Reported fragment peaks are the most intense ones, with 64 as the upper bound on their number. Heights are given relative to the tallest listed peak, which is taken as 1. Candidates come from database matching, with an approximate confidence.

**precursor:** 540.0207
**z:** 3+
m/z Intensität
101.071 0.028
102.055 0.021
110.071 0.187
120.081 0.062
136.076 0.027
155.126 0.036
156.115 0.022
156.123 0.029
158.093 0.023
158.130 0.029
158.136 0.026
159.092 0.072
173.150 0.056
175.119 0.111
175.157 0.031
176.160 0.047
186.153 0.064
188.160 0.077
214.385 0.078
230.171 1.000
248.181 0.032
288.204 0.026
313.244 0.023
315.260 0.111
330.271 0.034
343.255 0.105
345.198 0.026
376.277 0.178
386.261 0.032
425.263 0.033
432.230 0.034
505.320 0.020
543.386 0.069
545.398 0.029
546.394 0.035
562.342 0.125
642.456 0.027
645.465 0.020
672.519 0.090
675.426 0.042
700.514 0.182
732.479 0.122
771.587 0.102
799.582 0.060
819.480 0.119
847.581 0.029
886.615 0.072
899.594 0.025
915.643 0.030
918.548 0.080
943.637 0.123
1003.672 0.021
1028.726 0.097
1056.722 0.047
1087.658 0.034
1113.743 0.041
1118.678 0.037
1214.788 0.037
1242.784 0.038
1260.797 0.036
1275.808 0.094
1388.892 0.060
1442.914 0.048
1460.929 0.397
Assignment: [TMT6plex]-IK[TMT6plex]VSGLGEK[TMT6plex]
ID confidence: 99%
Cleavages seen: 8 of 8
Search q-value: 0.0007
Taxon: Homo sapiens
Measured neutral mass: 1617.040 Da
Order not fixed by the main ion series: none
Matched peaks: imm E at 102.055 | cleaved tag at 230.171 | a1 at 315.260 | b1 at 343.255 | y1 at 376.277 | y2 at 505.320 | y3 at 562.342 | a2 at 672.519 | y4 at 675.426 | b2 at 700.514 | a3 at 771.587 | b3 at 799.582 | y6 at 819.480 | b4 at 886.615 | a5 at 915.643 | y7 at 918.548 | b5 at 943.637 | a6 at 1028.726 | b6 at 1056.722 | b7 at 1113.743 | a8 at 1214.788 | b8 at 1242.784 | y8 at 1275.808

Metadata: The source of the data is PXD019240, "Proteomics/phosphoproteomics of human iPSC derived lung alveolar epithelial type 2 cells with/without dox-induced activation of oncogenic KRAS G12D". The material is from Homo sapiens. Sample details: strain: iPSC line with NKX2-1 GFP and SFTPC tdTomato reporters; material: iPSC-derived alveolar epithelial type 2 cells; genotype: doxycycline-inducible KRAS G12D in AAVS1; extract: whole proteome; tmt mix: doxycycline vs vehicle. The protease here was trypsin. The instrument was Q Exactive HF-X. Fragment peaks have been charge-reduced to 1+ wherever their charge could be determined.